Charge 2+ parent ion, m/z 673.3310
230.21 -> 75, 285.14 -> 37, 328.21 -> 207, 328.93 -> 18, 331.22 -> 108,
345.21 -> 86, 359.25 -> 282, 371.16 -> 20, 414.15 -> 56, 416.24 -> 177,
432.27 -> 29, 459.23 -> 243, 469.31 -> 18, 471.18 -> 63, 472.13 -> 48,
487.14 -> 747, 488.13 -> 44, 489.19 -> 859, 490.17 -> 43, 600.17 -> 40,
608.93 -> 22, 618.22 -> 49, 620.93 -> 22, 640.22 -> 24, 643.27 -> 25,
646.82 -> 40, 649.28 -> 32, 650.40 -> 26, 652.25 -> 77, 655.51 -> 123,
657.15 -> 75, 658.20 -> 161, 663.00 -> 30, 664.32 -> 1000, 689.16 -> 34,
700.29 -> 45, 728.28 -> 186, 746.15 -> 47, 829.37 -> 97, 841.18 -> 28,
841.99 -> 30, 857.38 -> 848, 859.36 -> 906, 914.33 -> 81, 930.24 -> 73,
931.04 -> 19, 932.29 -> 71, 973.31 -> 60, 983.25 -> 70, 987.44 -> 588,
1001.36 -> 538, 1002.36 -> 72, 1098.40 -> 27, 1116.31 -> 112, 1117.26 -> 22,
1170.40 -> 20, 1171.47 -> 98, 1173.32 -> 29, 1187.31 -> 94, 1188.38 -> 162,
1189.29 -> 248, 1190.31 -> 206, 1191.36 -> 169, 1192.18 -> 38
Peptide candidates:
1) (tmt)-EGSPGAEGSP(ox)GR 70%
Explained peaks:
230.21 -> 75 <?>, 285.14 -> 37 <?>, 328.21 -> 207 <y3-NH3>, 328.93 -> 18 <?>, 331.22 -> 108 <a1>,
345.21 -> 86 <y3>, 359.25 -> 282 <b1>, 371.16 -> 20 <?>, 414.15 -> 56 <y4-H2O>, 416.24 -> 177 <b2>,
432.27 -> 29 <y4>, 459.23 -> 243 <?>, 469.31 -> 18 <?>, 471.18 -> 63 <y5-H2O>, 472.13 -> 48 <?>,
487.14 -> 747 <?>, 488.13 -> 44 <?>, 489.19 -> 859 <y5>, 490.17 -> 43 <y5+i>, 600.17 -> 40 <?>,
608.93 -> 22 <?>, 618.22 -> 49 <y6>, 620.93 -> 22 <?>, 640.22 -> 24 <?>, 643.27 -> 25 <?>,
646.82 -> 40 <?>, 649.28 -> 32 <?>, 650.40 -> 26 <?>, 652.25 -> 77 <?>, 655.51 -> 123 <?>,
657.15 -> 75 <b5>, 658.20 -> 161 <?>, 663.00 -> 30 <?>, 664.32 -> 1000 <parent-H2O(2+)>, 689.16 -> 34 <y7>,
700.29 -> 45 <?>, 728.28 -> 186 <b6>, 746.15 -> 47 <?>, 829.37 -> 97 <a7>, 841.18 -> 28 <?>,
841.99 -> 30 <?>, 857.38 -> 848 <b7>, 859.36 -> 906 <?>, 914.33 -> 81 <b8>, 930.24 -> 73 <?>,
931.04 -> 19 <?>, 932.29 -> 71 <?>, 973.31 -> 60 <?>, 983.25 -> 70 <?>, 987.44 -> 588 <y11>,
1001.36 -> 538 <b9>, 1002.36 -> 72 <b9+i>, 1098.40 -> 27 <?>, 1116.31 -> 112 <?>, 1117.26 -> 22 <?>,
1170.40 -> 20 <?>, 1171.47 -> 98 <b11>, 1173.32 -> 29 <?>, 1187.31 -> 94 <?>, 1188.38 -> 162 <?>,
1189.29 -> 248 <?>, 1190.31 -> 206 <?>, 1191.36 -> 169 <?>, 1192.18 -> 38 <?>

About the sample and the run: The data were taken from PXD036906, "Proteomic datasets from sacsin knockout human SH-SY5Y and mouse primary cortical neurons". Source species: Mus musculus. The sample was digested using trypsin. Fragmentation technique: CID. Low-resolution MS/MS; allow 0.5 m/z on fragment masses.